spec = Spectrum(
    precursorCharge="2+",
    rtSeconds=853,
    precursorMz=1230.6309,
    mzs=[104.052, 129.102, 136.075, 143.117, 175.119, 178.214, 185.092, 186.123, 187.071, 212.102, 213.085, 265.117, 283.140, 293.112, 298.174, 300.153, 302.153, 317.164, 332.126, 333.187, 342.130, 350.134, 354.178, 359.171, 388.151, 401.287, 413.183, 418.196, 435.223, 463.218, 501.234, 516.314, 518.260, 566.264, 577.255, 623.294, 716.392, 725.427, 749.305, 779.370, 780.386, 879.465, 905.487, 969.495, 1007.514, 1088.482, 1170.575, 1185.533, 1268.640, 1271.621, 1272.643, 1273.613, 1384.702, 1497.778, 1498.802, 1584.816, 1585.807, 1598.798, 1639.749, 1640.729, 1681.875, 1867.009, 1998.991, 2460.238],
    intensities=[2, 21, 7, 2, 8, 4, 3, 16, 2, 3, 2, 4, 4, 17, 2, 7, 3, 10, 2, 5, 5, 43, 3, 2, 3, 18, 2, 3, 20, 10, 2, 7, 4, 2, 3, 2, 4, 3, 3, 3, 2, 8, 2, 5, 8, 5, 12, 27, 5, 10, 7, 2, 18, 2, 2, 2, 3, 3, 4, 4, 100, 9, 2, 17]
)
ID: YEGLMGKPSILTYQYAEDLIR (prob. 99%)
Mods: none | Molecular formula: C112H174N26O34S | Theoretical neutral mass: 2459.2406 Da | Error: +2.7 ppm | Intensity explained: 71% | Bonds covered: 16 of 20 | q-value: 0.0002 | Precursor neutral mass: 2459.247 Da
Peak annotations: 1681.875 is y14+, 350.134 is b3+, 435.223 is a4+, 1384.702 is y11+, 401.287 is y3+, 293.112 is b2+, 2460.238 is precursor+, 186.123 is internal-GK, 1170.575 is y9+, 317.164 is internal-MGK, 463.218 is b4+, 1271.621 is y10+, 1867.009 is y16+, 1007.514 is y8+, 175.119 is y1+, 136.075 is immonium Y, 516.314 is y4+, 300.153 is internal-EGL, 716.392 is y6+, 265.117 is a2+, 302.153 is internal-GLM, 185.092 is internal-PS, 779.370 is b7+, 1585.807 is y13+ isotope, 1497.778 is y12+, 104.052 is immonium M, 359.171 is internal-GLMG, 332.126 is b3-H2O+, 1584.816 is y13+, 187.071 is internal-EG, 298.174 is internal-PSI, 905.487 is y15++

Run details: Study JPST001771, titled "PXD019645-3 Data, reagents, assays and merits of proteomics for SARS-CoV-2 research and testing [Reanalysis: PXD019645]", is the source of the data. Conditions of this sample: material: cells. Digested with trypsin. Measurements were performed with Orbitrap Fusion Lumos as the instrument.